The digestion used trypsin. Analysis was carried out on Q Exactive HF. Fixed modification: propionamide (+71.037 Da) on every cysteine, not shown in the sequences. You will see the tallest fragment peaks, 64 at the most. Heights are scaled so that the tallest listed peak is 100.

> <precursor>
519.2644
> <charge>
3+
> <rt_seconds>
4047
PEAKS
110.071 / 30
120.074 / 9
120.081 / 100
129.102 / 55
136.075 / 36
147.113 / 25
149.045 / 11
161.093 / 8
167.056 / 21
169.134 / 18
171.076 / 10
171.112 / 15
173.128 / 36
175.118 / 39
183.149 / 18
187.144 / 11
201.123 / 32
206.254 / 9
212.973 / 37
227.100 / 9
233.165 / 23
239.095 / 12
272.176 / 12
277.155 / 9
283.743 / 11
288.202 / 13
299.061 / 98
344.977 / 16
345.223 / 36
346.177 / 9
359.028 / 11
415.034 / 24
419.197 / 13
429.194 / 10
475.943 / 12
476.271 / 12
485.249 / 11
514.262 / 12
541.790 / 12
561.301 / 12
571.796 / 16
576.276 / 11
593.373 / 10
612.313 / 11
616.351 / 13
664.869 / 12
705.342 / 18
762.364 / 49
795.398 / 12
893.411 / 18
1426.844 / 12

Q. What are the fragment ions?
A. 762.364 [y8], 175.118 [y1], 173.128 [a2], 345.223 [y3], 136.075 [Y immonium], 201.123 [b2], 705.342 [y7], 893.411 [y9], 288.202 [y2], 561.301 [y5]

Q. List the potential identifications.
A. ISVYSIMGGSTDGLR
Probability: 99%
Could also be: none close

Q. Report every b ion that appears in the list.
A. b2.

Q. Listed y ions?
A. y1, y2, y3, y5, y7, y8 and y9.

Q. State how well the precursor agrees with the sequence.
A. Theoretical m/z = 519.2643, thus error = +0.1 ppm.

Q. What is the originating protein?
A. Protein transport protein Sec31A (SEC31A, A0AAA9SZZ0), residues 328 to 342.